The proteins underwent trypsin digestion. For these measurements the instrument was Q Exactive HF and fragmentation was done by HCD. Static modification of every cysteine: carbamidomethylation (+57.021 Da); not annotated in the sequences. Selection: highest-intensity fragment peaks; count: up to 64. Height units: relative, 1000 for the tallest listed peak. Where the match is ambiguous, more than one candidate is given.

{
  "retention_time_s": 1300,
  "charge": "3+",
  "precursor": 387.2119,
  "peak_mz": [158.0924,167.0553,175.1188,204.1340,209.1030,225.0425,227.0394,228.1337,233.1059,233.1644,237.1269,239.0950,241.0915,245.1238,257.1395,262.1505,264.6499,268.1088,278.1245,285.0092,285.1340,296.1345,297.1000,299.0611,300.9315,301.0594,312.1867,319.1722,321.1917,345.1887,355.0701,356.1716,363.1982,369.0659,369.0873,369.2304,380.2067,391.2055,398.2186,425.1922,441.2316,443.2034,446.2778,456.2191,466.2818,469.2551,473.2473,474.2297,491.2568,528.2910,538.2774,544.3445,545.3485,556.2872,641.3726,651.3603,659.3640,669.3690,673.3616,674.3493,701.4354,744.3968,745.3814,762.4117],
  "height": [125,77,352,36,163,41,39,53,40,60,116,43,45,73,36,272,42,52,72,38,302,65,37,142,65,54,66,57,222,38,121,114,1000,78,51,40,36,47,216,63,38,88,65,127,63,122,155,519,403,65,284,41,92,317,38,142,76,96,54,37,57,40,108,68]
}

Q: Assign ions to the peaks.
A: 175.1188: y1; 262.1505: y2; 363.1982: y3; 491.2568: y4; 762.4117: y7; 398.2186: b3; 469.2551: b4; 556.2872: b5; 669.3690: b6; 158.0924: y1-NH3; 245.1238: y2-NH3; 345.1887: y3-H2O; 473.2473: y4-H2O; 474.2297: y4-NH3; 237.1269: y4-H2O(2+); 673.3616: y6-H2O; 674.3493: y6-NH3; 744.3968: y7-H2O; 745.3814: y7-NH3; 380.2067: b3-H2O; 538.2774: b5-H2O; 651.3603: b6-H2O; 441.2316: b8-NH3(2+); 233.1644: a2; 528.2910: a5; 641.3726: a6; 209.1030: internal HA; 257.1395: internal FH-CO; 278.1245: internal HAS-H2O; 285.1340: internal FH; 296.1345: internal HAS; 356.1716: internal FHA; 443.2034: internal FHAS

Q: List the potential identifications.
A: LFHASLQTSR, probability 99%

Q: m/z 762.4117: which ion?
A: The ion y7 accounts for m/z 762.4117: the last 7 residues (ASLQTSR), charge 1+.

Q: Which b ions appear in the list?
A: b3, b4, b5 and b6.

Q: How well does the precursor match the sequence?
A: The m/z should be 387.2121 in theory, so the error is -0.6 ppm.